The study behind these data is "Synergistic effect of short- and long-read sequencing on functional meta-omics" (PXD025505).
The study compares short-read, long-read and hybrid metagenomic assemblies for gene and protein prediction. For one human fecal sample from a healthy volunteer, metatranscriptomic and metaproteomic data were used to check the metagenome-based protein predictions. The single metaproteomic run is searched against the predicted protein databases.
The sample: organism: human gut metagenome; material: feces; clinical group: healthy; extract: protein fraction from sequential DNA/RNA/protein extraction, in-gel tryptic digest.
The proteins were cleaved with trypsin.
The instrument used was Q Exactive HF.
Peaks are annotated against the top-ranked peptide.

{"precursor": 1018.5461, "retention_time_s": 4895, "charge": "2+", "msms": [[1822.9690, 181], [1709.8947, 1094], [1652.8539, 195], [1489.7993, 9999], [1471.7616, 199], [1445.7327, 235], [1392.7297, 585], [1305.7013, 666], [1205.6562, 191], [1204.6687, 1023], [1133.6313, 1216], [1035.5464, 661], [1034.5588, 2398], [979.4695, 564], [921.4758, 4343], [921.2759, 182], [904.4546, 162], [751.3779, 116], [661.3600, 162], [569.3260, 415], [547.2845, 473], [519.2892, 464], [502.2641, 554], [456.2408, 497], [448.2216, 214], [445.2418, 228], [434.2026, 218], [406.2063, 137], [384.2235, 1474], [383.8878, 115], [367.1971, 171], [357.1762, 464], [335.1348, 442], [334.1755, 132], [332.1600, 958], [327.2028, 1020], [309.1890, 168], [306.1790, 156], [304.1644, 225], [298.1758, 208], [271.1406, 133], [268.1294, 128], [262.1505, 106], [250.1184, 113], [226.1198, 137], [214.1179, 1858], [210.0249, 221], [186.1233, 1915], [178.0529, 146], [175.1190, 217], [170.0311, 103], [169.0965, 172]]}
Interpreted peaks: 1489.7993 (y14), 921.4758 (y8), 1034.5588 (y9), 186.1233 (a2), 214.1179 (b2), 384.2235 (b4), 1133.6313 (y10), 1709.8947 (y16), 1204.6687 (y11), 327.2028 (b3), 1305.7013 (y12), 1392.7297 (y13), 456.2408 (internal-PSTAV), 547.2845 (b5), 519.2892 (a5), 357.1762 (internal-PSTA), 569.3260 (internal-PSTAVL), 1445.7327 (b14-NH3), 175.1190 (y1), 1652.8539 (y15), 1822.9690 (y17), 367.1971 (b4-NH3), 309.1890 (b3-H2O), 661.3600 (y6), 904.4546 (y8-NH3), 334.1755 (internal-LGY), 262.1505 (y2)
Possible peptides: {"NVLGYPSTAVLPYSQALSR": 0.99}
Modified residues: none | Elemental formula: C92H146N24O28 | Calculated monoisotopic mass: 2035.0738 Da | Mass error: +1.9 ppm | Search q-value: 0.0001 | Stretches of unproven order: N1-V2, P12-Y13, S14-L17